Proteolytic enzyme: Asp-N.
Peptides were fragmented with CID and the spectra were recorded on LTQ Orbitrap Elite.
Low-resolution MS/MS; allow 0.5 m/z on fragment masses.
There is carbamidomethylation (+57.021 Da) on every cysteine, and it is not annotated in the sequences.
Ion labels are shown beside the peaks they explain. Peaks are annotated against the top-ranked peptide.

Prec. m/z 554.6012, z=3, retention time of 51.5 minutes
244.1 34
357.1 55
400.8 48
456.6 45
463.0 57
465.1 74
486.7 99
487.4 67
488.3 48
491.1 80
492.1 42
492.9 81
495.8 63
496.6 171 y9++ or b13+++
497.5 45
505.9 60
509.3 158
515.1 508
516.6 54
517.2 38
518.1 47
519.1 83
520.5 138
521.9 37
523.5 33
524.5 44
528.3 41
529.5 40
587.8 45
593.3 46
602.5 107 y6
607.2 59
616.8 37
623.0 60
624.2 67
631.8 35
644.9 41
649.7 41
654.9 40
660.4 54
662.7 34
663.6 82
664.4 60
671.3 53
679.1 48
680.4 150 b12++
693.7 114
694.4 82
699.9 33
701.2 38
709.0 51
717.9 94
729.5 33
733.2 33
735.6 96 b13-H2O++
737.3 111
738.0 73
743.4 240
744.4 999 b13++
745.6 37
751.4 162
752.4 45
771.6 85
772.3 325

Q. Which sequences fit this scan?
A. DQSRAIEEMNGKQVG [high]

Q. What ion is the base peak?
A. For m/z 744.4, the assignment is b13++: the first 13 residues (DQSRAIEEMNGKQ), charge 2+.

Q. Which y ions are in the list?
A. y6.